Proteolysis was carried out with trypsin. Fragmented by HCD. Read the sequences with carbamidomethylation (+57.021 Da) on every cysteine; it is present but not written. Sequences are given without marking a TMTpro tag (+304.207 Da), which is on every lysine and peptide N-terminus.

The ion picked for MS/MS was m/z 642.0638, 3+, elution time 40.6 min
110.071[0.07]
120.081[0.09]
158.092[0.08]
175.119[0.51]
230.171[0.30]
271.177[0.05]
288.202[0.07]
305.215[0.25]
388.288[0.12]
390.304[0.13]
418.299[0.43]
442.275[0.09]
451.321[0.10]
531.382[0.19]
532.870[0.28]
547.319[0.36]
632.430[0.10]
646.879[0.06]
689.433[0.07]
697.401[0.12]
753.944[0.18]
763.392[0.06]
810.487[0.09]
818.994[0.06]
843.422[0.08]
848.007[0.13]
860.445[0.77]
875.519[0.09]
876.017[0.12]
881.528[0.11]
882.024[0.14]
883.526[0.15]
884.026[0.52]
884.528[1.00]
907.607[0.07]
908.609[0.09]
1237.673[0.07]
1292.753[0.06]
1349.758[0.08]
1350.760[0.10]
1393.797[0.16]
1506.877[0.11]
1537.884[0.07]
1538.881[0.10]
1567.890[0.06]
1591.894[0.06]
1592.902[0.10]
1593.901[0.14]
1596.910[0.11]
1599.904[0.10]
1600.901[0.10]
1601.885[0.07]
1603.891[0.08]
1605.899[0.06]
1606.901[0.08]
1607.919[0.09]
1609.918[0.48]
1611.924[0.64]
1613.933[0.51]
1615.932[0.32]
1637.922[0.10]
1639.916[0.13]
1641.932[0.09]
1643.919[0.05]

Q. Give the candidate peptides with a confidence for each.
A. LITKPSEGTTLR
Conf.: near certain
Lower-ranked matches: none

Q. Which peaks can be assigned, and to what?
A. y1 (175.119), y2 (288.202), y5 (547.319), y7 (763.392), y8 (860.445), y9 (1292.753), y9++ (646.879), y10 (1393.797), y10++ (697.401), y11 (1506.877), y11++ (753.944), b1 (418.299), b2 (531.382), b3 (632.430), b4++ (532.870), b7++ (689.433), b10++ (818.994), y1-NH3 (158.092), y2-NH3 (271.177), y8-NH3 (843.422), a1 (390.304), cleaved tag (305.215)

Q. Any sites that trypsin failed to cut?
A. Count: 0.